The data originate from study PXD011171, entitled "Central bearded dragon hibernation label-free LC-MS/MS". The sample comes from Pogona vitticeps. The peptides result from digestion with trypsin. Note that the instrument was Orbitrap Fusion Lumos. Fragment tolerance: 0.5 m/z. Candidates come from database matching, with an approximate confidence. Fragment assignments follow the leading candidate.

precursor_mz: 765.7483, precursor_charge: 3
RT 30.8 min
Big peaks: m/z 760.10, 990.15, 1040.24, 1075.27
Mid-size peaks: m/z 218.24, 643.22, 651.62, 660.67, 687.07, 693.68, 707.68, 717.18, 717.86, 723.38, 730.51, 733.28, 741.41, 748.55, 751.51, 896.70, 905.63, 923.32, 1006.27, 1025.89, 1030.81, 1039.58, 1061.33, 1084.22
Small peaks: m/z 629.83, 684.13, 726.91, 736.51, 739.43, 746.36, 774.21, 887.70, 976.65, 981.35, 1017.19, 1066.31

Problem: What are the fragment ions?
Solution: 218.24 y2 +AK | 896.70 y9 | 687.07 y14++ | 730.51 y15++ +S | 774.21 y16++ +S | 1006.27 y20++ | 1084.22 y21++ +R | 923.32 b8 | 990.15 b19++ | 660.67 b19+++ | 1039.58 b20++ +V | 693.68 b20+++ | 1075.27 b21++ +A | 717.18 b21+++ | 976.65 y10-NH3 | 981.35 b19-H2O++ | 1030.81 b20-H2O++ | 1066.31 b21-H2O++ | 643.22 y7 or b12-H2O++ | 723.38 y21+++ or y8-NH3 | 760.10 p-H2O+++

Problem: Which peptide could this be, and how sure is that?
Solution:
1. QRHTPESSPGPKPRPASPAVAK (99%)

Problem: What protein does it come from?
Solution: MAP7 domain-containing protein 1 isoform X1 (MAP7D1, A0ABM5ET74), residues 460 to 481.

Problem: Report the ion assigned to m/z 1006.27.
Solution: The peak at m/z 1006.27 is y20++: the last 20 residues (HTPESSPGPKPRPASPAVAK), charge 2+.

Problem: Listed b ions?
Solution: b8, b19, b20 and b21.